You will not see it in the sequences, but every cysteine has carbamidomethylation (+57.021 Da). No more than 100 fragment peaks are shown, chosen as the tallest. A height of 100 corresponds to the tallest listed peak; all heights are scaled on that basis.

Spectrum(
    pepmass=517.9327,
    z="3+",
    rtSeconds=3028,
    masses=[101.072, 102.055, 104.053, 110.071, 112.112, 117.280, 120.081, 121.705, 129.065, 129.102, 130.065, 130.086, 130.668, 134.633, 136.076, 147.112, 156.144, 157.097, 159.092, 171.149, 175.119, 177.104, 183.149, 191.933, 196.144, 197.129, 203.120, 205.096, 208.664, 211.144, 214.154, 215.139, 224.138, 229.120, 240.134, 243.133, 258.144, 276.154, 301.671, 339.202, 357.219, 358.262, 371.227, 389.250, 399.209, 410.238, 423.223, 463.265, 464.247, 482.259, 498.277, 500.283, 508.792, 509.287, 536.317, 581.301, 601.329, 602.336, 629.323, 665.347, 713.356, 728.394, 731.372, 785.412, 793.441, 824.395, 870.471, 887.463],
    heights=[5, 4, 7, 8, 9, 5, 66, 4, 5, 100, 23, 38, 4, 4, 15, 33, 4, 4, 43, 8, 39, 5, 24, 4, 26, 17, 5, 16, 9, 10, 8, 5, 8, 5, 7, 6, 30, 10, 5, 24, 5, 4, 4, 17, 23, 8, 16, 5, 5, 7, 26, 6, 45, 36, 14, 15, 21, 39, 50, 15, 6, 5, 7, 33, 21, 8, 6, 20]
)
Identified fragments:
imm(Q) 101.072
imm(M) 104.053
imm(H) 110.071
a_1+ 112.112
imm(W) 159.092
y_1+ 175.119
a_2+ 183.149
b_2+ 211.144
b_3+ 339.202
y_3+ 399.209
b_4+ 410.238
y_4+ 498.277
b_6+ 581.301
y_5+ 629.323
y_6+ 728.394
y_7+ 785.412
b_8+ 824.395
Possible peptides: {"(+26)-LAQANGWGVMVSHR": "90%"}
Mods: an acetaldehyde adduct on the N-terminus | Calculated monoisotopic mass: 1550.7776 Da | Precursor error: -0.9 ppm | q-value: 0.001 | Protein match: Alpha-enolase (ENO1, P06733) | Protein positions: 359-372 | Organism: Homo sapiens | Order taken from the database: L1-A2, N5-G6, S12-H13

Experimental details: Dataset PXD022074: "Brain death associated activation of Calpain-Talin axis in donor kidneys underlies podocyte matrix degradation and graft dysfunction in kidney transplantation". The sample under study is from Homo sapiens. Sample conditions: run type: fraction series; material: kidney cortex biopsy, pooled; fraction: gel slice 14. Digest: trypsin. Acquisition was done on Q Exactive HF.